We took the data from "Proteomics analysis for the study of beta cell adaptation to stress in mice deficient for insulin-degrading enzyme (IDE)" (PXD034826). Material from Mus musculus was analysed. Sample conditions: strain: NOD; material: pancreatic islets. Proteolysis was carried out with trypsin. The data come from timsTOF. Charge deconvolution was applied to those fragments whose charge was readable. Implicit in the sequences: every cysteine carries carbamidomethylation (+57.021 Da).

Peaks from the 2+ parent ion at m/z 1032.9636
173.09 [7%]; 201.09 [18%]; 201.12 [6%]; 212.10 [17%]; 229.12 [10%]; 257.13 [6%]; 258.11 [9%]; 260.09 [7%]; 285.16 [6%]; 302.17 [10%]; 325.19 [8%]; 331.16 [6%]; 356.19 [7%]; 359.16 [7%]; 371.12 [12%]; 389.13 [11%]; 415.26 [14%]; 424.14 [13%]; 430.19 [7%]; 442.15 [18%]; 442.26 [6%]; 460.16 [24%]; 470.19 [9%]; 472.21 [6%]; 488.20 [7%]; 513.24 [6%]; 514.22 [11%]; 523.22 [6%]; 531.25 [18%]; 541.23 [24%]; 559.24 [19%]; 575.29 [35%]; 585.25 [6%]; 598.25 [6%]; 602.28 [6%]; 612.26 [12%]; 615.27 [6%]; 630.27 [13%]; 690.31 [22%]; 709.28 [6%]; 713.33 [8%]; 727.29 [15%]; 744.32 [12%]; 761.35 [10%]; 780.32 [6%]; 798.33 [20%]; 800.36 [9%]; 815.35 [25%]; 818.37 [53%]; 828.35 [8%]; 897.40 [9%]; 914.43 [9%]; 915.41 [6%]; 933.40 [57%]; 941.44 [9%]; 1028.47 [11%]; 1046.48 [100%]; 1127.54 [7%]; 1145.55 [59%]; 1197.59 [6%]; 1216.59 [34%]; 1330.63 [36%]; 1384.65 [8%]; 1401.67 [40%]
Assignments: a2 173.09, b2 201.09, internal-ANA 257.13, b3 258.11, internal-GSD 260.09, internal-VAN 285.16, internal-VANA 356.19, internal-GSDV 359.16, internal-EGSD 389.13, b5 460.16, b6-H2O 541.23, b6 559.24, a7 602.28, b7-H2O 612.26, b7 630.27, b8-NH3 727.29, b8 744.32, b9-NH3 798.33, b9 815.35, b10-NH3 897.40, b10 914.43
Sequence: AEGSDVANAVLDGADCIMLSG - 0.90
Chemical formula: C83H137N23O34S2; Error: -0.6 ppm; Matched intensity: 26%; Organism: Mus musculus; Termini: one end was not made by the enzyme; Order not fixed by the main ion series: A1-E2, S4-D5, L11-G21